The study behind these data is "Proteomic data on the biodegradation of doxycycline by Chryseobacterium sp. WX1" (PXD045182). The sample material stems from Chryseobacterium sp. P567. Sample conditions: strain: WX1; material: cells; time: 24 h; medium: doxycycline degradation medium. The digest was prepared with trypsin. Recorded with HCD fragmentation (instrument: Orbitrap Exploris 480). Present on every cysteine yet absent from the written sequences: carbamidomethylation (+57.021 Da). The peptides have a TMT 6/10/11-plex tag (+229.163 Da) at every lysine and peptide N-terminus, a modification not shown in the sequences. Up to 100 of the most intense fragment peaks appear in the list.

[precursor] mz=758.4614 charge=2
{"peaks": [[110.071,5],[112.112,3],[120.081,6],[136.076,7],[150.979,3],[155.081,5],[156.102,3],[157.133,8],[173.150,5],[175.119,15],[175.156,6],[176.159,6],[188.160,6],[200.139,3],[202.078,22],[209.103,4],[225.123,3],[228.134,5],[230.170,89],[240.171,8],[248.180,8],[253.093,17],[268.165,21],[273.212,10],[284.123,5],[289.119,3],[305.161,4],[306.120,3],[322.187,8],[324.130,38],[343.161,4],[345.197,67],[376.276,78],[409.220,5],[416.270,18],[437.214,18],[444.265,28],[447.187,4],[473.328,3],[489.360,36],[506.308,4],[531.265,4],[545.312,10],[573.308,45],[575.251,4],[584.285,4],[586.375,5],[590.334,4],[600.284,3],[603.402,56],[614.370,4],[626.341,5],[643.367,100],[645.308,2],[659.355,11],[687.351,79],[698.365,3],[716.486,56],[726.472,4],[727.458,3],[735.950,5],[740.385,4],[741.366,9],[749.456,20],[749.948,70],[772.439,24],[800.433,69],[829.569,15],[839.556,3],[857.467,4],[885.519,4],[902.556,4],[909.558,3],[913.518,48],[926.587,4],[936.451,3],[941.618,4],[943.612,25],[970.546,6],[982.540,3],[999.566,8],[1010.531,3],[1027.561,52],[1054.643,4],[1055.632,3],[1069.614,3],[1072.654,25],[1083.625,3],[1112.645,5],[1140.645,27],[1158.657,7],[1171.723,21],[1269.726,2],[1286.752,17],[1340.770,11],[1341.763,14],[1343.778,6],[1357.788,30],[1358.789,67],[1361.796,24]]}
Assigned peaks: {"376.276": "y1+ +K", "489.360": "y2+ +I", "603.402": "y3+ +N", "716.486": "y4+ +L", "829.569": "y5+ +I", "943.612": "y6+ +N", "1072.654": "y7+ +E", "1171.723": "y8+ +V", "345.197": "b1+ +D", "444.265": "b2+ +V", "573.308": "b3+ +E", "687.351": "b4+ +N", "800.433": "b5+ +I", "913.518": "b6+ +L", "1027.561": "b7+ +N", "1140.645": "b8+ +I", "926.587": "y6-NH3+", "1054.643": "y7-H2O+", "1055.632": "y7-NH3+", "1010.531": "b7-NH3+", "416.270": "a2+", "545.312": "a3+", "659.355": "a4+", "772.439": "a5+", "885.519": "a6+", "999.566": "a7+", "1112.645": "a8+", "749.456": "prec-H2O++", "749.948": "prec-NH3++", "200.139": "internal NI-CO", "228.134": "internal NI", "343.161": "internal VEN", "230.170": "cleaved tag"}
Leading candidate: DVENILNIK (60%) / DVENLLNIK (40%)